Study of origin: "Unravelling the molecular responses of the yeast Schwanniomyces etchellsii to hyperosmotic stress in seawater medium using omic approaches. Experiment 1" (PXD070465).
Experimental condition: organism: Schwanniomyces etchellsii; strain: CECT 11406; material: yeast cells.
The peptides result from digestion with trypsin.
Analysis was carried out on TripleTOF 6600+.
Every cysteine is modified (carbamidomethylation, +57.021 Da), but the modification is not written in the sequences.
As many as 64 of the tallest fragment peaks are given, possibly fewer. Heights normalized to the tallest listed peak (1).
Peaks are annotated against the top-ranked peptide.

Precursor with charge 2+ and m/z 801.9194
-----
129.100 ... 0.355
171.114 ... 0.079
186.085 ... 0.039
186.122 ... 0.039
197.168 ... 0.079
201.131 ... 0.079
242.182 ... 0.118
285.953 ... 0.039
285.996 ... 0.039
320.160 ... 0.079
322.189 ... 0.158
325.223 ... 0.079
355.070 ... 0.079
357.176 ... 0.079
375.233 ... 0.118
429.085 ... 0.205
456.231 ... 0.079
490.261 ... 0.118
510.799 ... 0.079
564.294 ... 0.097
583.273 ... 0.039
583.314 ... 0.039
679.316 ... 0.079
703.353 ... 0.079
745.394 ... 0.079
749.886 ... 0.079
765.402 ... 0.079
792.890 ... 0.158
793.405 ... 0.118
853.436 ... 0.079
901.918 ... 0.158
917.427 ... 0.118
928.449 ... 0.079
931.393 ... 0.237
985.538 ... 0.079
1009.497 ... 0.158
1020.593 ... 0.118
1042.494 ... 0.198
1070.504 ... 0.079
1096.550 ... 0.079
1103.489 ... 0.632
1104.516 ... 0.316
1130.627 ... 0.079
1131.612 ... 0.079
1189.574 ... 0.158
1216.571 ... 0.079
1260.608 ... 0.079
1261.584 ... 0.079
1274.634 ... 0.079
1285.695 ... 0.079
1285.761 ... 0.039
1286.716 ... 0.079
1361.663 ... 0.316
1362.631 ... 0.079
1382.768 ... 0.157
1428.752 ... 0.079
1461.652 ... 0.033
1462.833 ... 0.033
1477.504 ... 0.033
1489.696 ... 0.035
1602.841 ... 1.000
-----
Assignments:
375.233 → y3
490.261 → y4
765.402 → y6
928.449 → y7
1042.494 → y8
1189.574 → y9
1260.608 → y10
1361.663 → y11
242.182 → b2
325.223 → b3-H2O
1096.550 → b9-NH3
793.405 → precursor-NH3^2+
Peptide call: LKTAFNYQFDSIR [very high]
Chemical formula: C74H111N19O21 | Calculated mass: 1601.8202 Da | Error: +2.5 ppm | Matched intensity: 20% | Bonds covered: 8 of 12 | Observed mass: 1601.824 Da | Order not shown by the fragments: L1-K2, Q8-F9, S11-R13